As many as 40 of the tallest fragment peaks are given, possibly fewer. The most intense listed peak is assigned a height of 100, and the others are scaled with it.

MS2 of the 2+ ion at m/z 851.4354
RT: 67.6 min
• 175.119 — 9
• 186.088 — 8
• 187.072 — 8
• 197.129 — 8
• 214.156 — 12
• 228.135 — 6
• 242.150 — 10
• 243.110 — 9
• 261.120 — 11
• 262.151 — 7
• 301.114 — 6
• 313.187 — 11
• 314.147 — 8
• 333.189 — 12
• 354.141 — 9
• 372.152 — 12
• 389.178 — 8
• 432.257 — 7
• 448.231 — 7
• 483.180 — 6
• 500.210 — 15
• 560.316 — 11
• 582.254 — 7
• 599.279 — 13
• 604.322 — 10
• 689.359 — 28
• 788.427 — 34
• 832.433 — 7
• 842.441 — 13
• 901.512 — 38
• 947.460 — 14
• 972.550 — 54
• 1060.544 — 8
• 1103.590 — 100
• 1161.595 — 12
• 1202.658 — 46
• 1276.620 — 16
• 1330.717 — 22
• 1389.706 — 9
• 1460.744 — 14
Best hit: ADGQQVMALVEQVASR
Probability correct: 99%
Theoretical neutral mass: 1700.8516 Da; Explained intensity: 72%; Cleavages seen: 13 of 15; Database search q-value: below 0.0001; Protein match: DNA polymerase III subunit gamma/tau (dnaX, A0A6L9JMQ1); Residues: 259-274; Taxon: Photorhabdus laumondii; Measured neutral mass: 1700.856 Da
Annotated peaks:
• 175.119 — 9 [y1]
• 186.088 — 8 [internal GQ]
• 187.072 — 8 [b2]
• 197.129 — 8 [n/a]
• 214.156 — 12 [n/a]
• 228.135 — 6 [internal QV]
• 242.150 — 10 [n/a]
• 243.110 — 9 [n/a]
• 261.120 — 11 [n/a]
• 262.151 — 7 [y2]
• 301.114 — 6 [internal DGQ]
• 313.187 — 11 [n/a]
• 314.147 — 8 [internal GQQ]
• 333.189 — 12 [y3]
• 354.141 — 9 [b4-H2O]
• 372.152 — 12 [b4]
• 389.178 — 8 [n/a]
• 432.257 — 7 [y4]
• 448.231 — 7 [n/a]
• 483.180 — 6 [b5-NH3]
• 500.210 — 15 [b5]
• 560.316 — 11 [y5]
• 582.254 — 7 [b6-NH3]
• 599.279 — 13 [b6]
• 604.322 — 10 [n/a]
• 689.359 — 28 [y6]
• 788.427 — 34 [y7]
• 832.433 — 7 [n/a]
• 842.441 — 13 [n/a]
• 901.512 — 38 [y8]
• 947.460 — 14 [n/a]
• 972.550 — 54 [y9]
• 1060.544 — 8 [n/a]
• 1103.590 — 100 [y10]
• 1161.595 — 12 [n/a]
• 1202.658 — 46 [y11]
• 1276.620 — 16 [n/a]
• 1330.717 — 22 [y12]
• 1389.706 — 9 [n/a]
• 1460.744 — 14 [n/a]

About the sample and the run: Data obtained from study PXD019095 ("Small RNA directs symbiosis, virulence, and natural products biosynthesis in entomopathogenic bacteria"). The biological material was derived from Photorhabdus laumondii. Cleavage enzyme: trypsin. Analysis was carried out on Q Exactive.